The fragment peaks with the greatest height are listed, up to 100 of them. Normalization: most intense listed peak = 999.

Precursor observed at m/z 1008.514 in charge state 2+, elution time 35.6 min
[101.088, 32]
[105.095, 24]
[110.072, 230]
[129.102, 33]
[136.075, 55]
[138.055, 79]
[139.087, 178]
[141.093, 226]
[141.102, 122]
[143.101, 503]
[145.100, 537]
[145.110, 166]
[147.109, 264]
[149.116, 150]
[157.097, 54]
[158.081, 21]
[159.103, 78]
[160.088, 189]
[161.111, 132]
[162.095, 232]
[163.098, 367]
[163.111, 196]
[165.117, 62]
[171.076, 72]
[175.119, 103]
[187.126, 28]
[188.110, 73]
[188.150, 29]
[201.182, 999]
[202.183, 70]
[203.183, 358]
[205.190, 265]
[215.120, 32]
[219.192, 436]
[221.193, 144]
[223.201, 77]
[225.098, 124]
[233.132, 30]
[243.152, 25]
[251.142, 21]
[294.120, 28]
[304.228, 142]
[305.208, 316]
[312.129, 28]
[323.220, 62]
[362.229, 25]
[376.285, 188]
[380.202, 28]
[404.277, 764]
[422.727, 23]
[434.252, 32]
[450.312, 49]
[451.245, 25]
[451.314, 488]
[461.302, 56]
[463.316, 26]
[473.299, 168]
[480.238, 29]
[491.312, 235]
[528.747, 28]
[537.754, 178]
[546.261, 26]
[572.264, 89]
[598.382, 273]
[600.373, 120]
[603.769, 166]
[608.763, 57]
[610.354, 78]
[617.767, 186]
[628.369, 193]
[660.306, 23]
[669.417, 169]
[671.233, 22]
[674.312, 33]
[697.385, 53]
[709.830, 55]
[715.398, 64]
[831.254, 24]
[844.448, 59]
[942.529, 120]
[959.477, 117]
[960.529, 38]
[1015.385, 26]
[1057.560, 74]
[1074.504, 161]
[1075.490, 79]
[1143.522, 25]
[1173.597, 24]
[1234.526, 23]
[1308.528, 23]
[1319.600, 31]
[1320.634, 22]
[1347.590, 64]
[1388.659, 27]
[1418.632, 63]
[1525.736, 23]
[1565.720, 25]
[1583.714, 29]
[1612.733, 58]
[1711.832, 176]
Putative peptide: [iTRAQ8plex]-VSHSEDDC[Carbamidomethyl]LAFK[iTRAQ8plex]
Reliability: 0.99
Also possible: none
PTMs: an iTRAQ 8-plex tag on the N-terminus, carbamidomethylation on C8 and an iTRAQ 8-plex tag on K12; Intensity explained: 38%; Bonds covered: 11 of 11; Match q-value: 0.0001; Taxon: Homo sapiens; Order not shown by the fragments: none
Peak annotations:
imm H 110.072
SHS-H2O internal 294.120
intact tag 305.208
SHS internal 312.129
a1 376.285
b1 404.277
y1 451.314
a2 463.316
b2-H2O 473.299
b6++ 480.238
b2 491.312
b7-H2O++ 528.747
b7++ 537.754
y2 598.382
a3 600.373
b8-H2O++ 608.763
b3-H2O 610.354
b8++ 617.767
b3 628.369
y3 669.417
b9++ 674.312
b4-H2O 697.385
b10++ 709.830
b4 715.398
b5 844.448
y5 942.529
b6 959.477
y6 1057.560
b7 1074.504
b8 1234.526
b9 1347.590
y9 1388.659
b10 1418.632
y10 1525.736
b11 1565.720
y11 1612.733

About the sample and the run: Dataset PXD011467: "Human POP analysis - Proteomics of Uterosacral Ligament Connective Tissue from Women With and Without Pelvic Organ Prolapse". The sample under study is from Homo sapiens. The sample: material: uterosacral ligament connective tissue. Protease for the digest: trypsin. Mass spectrometer: Q Exactive.